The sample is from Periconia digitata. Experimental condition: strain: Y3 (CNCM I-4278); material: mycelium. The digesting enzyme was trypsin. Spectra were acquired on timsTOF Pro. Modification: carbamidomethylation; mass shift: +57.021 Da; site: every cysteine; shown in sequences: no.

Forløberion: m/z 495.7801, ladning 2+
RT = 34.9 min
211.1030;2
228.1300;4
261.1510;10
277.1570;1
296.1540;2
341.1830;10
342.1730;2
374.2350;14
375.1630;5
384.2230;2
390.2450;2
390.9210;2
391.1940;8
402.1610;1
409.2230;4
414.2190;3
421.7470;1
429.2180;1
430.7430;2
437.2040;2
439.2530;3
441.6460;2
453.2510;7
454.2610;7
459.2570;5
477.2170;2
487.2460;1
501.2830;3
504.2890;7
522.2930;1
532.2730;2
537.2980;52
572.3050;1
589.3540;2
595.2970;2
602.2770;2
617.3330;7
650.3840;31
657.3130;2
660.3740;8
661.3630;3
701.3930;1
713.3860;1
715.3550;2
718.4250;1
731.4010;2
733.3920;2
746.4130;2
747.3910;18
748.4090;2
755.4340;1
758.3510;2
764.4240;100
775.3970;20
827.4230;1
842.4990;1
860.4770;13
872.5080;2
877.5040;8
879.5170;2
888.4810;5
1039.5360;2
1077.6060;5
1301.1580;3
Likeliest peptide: [Acetyl]-ALNIYLNK, 0.99
Mods: acetylation on the N-terminus
Molecular formula: C46H75N11O13
Monoisotopic mass: 989.5546 Da
Precursor error: -9.0 ppm
Matched intensity: 69%
Cleavages seen: 6 of 7
Protein: LSM2-LSM8 complex subunit LSM8 (LSM8, A0A9W4U1D7)
Protein's organism: Periconia digitata
Labelled peaks: 228.1300: int. LN | 261.1510: y2+ | 341.1830: b3+ | 374.2350: y3+ | 391.1940: int. NIY | 430.7430: y7-NH3++ | 439.2530: y7++ | 454.2610: b4+ | 537.2980: y4+ | 617.3330: b5+ | 650.3840: y5+ | 713.3860: b6-NH3+ | 747.3910: y6-NH3+ | 764.4240: y6+ | 827.4230: b7-NH3+ | 860.4770: y7-NH3+ | 877.5040: y7+